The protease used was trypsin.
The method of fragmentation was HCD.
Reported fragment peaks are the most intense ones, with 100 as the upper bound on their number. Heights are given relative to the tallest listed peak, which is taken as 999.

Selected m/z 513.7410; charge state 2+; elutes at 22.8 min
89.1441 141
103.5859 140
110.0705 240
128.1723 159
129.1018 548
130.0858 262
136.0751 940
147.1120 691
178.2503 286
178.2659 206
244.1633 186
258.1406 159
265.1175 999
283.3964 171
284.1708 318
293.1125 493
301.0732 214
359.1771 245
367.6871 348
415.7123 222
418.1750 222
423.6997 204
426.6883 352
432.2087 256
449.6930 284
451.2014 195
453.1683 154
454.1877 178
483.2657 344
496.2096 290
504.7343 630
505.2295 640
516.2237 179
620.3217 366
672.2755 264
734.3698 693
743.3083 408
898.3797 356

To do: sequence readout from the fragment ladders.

Precursor m/z 513.7410 at 2+ works out to 1025.467 Da neutral mass.

The y-ion series, read from the C-terminus, with a start of 19.018 (water plus a proton):
y1 147.1120: +128.0942 = K
y2 284.1708: +137.0588 = H
y4 483.2657: +199.0949 = a gap that fits A + Q (order open)
y5 620.3217: +137.0560 = H
y6 734.3698: +114.0481 = N
Interval from the last y ion to the full peptide (MH+): 292.10 = a gap that fits E + Y (order open)

Take a proton (1.007) as the start and read the b series from the N-terminus:
b2 293.1125: +292.1052 = a gap that fits E + Y (order open)
b ion 672.2755: +379.1630 = a stretch that the mass alone does not identify
b ion 743.3083: +71.0328 = A
From the final b ion to the full peptide (MH+, water subtracted): 265.16 = a gap that fits H + K (order open)

The complement of y 483.2657 lies 128.06 from b 672.2755: Q

Putting the steps together: [gap 292.1052]NHQAHK. This is not a full sequence.

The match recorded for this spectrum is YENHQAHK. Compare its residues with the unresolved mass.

YE accounts for the 292.1052 gap (calc. 292.106).
Total: 1025.468 Da calculated, 1025.467 Da from the precursor.

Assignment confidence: firm, 99%
Peak identities: imm(H) at 110.0705; y1-H2O+ at 129.1018; y1-NH3+ at 130.0858; imm(Y) at 136.0751; y1+ at 147.1120; a2+ at 265.1175; y2+ at 284.1708; b2+ at 293.1125; y6-NH3++ at 359.1771; y6++ at 367.6871; y7-NH3++ at 423.6997; y7++ at 432.2087; internal NHQA at 451.2014; y4+ at 483.2657; parent-H2O++ at 504.7343; parent-NH3++ at 505.2295; y5+ at 620.3217; b5+ at 672.2755; y6+ at 734.3698; b6+ at 743.3083